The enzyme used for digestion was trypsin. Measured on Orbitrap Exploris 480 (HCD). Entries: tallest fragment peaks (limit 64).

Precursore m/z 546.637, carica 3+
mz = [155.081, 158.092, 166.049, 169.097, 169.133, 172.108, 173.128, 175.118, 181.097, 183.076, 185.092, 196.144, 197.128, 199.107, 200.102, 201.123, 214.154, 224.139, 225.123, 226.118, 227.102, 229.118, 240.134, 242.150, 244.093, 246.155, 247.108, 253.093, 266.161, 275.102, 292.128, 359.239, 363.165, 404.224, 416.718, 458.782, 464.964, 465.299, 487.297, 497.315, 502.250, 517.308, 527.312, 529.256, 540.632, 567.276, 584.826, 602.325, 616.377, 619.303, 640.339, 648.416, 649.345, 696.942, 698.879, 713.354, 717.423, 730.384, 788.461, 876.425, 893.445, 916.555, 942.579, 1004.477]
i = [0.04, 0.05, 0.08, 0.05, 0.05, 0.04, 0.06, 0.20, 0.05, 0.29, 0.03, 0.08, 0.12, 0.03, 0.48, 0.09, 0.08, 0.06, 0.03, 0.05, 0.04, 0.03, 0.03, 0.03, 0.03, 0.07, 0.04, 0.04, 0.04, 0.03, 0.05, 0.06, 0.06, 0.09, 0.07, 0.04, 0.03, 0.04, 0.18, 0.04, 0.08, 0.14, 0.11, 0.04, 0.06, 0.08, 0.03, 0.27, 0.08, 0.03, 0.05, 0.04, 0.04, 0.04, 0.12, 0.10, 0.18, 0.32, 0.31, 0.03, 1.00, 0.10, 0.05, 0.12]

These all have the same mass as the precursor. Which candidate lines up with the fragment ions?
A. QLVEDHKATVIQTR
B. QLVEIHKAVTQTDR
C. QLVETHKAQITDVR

Selected: A, QLVEDHKATVIQTR. Matching the b and y ions to the spectrum gives 13 for A, 5 for B and 5 for C.

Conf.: 99%
Labelled peaks: 175.12 -> y1 | 404.22 -> y3 | 517.31 -> y4 | 616.38 -> y5 | 717.42 -> y6 | 788.46 -> y7 | 916.56 -> y8 | 458.78 -> y8^2+ | 527.31 -> y9^2+ | 584.83 -> y10^2+ | 649.35 -> y11^2+ | 698.88 -> y12^2+ | 242.15 -> b2 | 158.09 -> y1-17 | 640.34 -> y11-18^2+ | 224.14 -> b2-18 | 225.12 -> b2-17 | 567.28 -> b5-18 | 416.72 -> b7-18^2+ | 214.15 -> a2 | 540.63 -> p-18^3+